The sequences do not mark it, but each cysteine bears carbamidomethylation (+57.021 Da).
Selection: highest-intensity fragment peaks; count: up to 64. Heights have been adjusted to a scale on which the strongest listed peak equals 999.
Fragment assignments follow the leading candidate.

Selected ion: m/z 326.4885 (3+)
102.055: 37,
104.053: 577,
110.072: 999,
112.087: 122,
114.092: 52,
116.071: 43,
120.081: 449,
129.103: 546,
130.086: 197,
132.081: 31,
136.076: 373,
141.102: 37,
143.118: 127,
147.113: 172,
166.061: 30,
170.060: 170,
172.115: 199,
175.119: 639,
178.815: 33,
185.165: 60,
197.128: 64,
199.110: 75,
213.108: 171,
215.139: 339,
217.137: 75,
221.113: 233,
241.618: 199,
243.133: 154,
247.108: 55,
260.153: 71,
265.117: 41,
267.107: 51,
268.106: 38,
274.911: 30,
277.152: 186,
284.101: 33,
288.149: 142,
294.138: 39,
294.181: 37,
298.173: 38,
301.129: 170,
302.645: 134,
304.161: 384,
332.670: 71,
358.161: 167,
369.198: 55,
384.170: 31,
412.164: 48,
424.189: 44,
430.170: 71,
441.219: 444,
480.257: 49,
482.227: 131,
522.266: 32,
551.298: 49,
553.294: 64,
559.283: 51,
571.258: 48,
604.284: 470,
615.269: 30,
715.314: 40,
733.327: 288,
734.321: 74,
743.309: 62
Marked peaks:
imm(E)	102.055
imm(M)	104.053
imm(H)	110.072
imm(R-NH3)	112.087
imm(Y)	136.076
y1	175.119
LE-CO internal	215.139
a2	217.137
y3(2+)	221.113
LE internal	243.133
HE internal	267.107
YH internal	301.129
y4(2+)	302.645
y2	304.161
y5-H2O(2+)	358.161
EYH-H2O internal	412.164
y3-NH3	424.189
EYH internal	430.170
y3	441.219
y4	604.284
y5-H2O	715.314
y5	733.327
Sequence: MLEYHER
Confidence: 99%
PTMs: none; Chemical formula: C42H64N12O13S; Precursor mass error: +0.0 ppm; Matched intensity: 59%; Cleavages seen: 5 of 6; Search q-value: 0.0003; Organism: Neurospora crassa

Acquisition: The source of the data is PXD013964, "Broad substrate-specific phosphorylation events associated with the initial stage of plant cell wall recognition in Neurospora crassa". This one is from Neurospora crassa. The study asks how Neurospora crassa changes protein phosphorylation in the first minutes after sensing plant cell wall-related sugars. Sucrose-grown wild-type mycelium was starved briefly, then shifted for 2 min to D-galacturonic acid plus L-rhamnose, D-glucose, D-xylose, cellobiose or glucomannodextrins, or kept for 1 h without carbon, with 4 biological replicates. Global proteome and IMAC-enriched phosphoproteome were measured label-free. Conditions of this sample: strain: FGSC 2489; genotype: wild type; medium: Vogel's salts, pre-grown on 2% sucrose; treatment: glucomannodextrins; dose: 2 mM; time: 2 minute. Digestion protease: trypsin. The spectra were recorded on Q Exactive.